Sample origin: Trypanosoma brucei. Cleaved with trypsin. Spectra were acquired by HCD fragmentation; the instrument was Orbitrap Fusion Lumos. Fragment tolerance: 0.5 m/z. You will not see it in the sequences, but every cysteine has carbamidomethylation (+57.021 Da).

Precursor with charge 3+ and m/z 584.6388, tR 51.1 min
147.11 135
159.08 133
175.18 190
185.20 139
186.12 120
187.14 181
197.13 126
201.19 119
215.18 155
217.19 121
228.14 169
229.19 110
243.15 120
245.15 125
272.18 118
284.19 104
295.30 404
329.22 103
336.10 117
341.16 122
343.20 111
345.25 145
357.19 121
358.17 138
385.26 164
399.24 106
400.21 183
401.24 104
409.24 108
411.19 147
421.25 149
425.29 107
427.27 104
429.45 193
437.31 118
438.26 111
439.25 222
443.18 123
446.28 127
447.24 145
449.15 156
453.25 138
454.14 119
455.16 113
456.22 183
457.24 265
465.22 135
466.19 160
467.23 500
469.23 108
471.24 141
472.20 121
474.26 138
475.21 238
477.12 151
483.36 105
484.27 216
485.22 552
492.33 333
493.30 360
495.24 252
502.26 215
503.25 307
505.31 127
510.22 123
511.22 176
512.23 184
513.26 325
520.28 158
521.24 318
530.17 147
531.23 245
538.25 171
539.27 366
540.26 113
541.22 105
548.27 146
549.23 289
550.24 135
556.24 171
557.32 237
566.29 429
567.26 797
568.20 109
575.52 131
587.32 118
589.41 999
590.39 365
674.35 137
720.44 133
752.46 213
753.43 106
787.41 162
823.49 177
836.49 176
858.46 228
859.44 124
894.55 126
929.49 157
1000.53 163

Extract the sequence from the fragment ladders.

For precursor m/z 584.6388 and charge 3+: neutral mass 1750.895 Da.

From the C-terminus, the y series, with water plus one proton (19.018) as its origin:
y1 175.18: +156.16 = R
y3 345.25: +170.07 = maybe A + V, or G + L/I; order not shown
y4 492.33: +147.08 = F
y5 589.41: +97.08 = P
y6 752.46: +163.05 = Y
y7 823.49: +71.03 = A
y8 894.55: +71.06 = A
Difference between MH+ and the last y ion: 857.35 = a gap, left open

b ions in order from the N-terminus, measured from a proton (1.007):
b(n) 329.22: +328.21 = a gap, left open
b(n) 587.32: +258.10 = tentatively E + E
b(n) 674.35: +87.03 = S
b(n) 787.41: +113.06 = L/I
b(n) 858.46: +71.05 = A
b(n) 929.49: +71.03 = A
b(n) 1000.53: +71.04 = A

Partial sequence: [328.21][258.10]SLAAAYPF[170.07]R. Mass does not tell L from I, so L stands for either.

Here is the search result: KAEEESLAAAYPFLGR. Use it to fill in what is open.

The gap of 328.21 is KAE, calculated 328.175.
The gap of 258.10 is EE, calculated 258.085.
The gap of 170.07 is LG, calculated 170.106.
The whole peptide comes to 1750.889 Da, against 1750.895 measured.

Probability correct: 0.99
Matched peaks:
- y1, 175.18
- y5 2+, 295.30
- b3, 329.22
- y3, 345.25
- b9 2+, 465.22
- y9 2+, 483.36
- y4, 492.33
- b5, 587.32
- y5, 589.41
- y5 iso1, 590.39
- b6, 674.35
- y6, 752.46
- y6 iso1, 753.43
- b7, 787.41
- y7, 823.49
- b8, 858.46
- b8 iso1, 859.44
- y8, 894.55
- b9, 929.49
- b10, 1000.53